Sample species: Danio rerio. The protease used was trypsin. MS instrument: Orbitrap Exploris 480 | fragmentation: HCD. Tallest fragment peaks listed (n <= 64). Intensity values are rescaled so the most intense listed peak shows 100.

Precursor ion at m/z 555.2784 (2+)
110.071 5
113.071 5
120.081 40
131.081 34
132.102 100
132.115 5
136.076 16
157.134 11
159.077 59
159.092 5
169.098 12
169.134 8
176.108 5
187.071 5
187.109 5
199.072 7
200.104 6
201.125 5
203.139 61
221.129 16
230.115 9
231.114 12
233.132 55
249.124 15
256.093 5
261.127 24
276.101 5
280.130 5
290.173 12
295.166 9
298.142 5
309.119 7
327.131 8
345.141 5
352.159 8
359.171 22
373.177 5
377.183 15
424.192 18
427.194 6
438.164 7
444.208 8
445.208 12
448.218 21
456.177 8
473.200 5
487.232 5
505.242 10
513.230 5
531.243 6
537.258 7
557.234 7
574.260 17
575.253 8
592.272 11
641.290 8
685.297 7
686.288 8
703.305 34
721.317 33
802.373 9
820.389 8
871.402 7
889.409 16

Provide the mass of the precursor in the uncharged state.
Applying (m/z − 1.00728) × 2 yields 1108.542 Da.

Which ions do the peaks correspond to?
y1 = 132.102; y2 = 203.139; y3 = 290.173; b2 = 249.124; b3 = 377.183; b4 = 448.218; b5 = 505.242; b6 = 592.272; b7 = 721.317; b8 = 820.389; b2-H2O = 231.114; b3-H2O = 359.171; b5-H2O = 487.232; b6-H2O = 574.260; b6-NH3 = 575.253; b7-H2O = 703.305; b8-H2O = 802.373; b9-H2O = 889.409; a2 = 221.129; internal SA-CO = 131.081; internal SA = 159.077; internal VS-H2O = 169.098; internal VS = 187.109; internal QA = 200.104; internal TQ = 230.115; internal AGSE = 345.141; imm. F = 120.081

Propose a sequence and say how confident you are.
FTQAGSEVSAL
Reliability: confident, 99%

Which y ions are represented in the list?
y1, y2 and y3.